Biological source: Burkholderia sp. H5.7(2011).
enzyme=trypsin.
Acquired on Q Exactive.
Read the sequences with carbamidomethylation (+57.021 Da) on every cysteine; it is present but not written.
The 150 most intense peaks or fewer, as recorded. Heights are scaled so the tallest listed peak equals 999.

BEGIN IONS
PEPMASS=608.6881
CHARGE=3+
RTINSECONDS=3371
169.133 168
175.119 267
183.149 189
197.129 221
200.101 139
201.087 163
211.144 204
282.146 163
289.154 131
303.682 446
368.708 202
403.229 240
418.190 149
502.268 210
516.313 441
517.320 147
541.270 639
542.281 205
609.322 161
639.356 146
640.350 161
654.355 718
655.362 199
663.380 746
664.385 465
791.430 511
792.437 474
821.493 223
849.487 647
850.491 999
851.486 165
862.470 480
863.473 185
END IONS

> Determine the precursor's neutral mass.
1823.042 Da; that is (m/z − 1.00728) times 3.

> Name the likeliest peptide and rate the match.
GATGRPVPLLAQFLIDR
Estimated probability: 99%
Competing matches: none

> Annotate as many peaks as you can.
y5 (663.38) | b9 (849.49) | y7 (862.47) | y5+i (664.39) | y4 (516.31) | y1 (175.12) | y3 (403.23) | a9 (821.49) | int. PV (197.13) | int. PL (211.14) | b8²⁺ (368.71) | int. PL-CO (183.15) | y7+i (863.47) | int. PV-CO (169.13) | y4+i (517.32) | b7 (639.36) | int. AQ (200.10)

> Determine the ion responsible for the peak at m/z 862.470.
It is y7 at m/z 862.470: the last 7 residues (AQFLIDR), charge 1+.

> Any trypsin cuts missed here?
No missed cleavages.